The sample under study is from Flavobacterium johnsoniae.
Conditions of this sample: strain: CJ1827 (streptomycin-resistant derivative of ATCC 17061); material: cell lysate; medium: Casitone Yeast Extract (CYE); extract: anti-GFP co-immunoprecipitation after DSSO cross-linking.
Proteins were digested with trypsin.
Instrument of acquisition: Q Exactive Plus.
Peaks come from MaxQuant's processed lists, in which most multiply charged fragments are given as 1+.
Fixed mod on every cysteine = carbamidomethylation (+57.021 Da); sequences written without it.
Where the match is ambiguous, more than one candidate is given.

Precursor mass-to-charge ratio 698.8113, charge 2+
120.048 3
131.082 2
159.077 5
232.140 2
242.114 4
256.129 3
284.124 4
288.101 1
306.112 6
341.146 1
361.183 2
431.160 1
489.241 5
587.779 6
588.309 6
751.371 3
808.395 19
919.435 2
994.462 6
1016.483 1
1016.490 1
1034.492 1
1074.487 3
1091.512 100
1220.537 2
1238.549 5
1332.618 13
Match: DPYQSM[Oxidation]AVADQR
Certainty: 60%
Interpreted peaks: 588.309 y5; 489.241 y4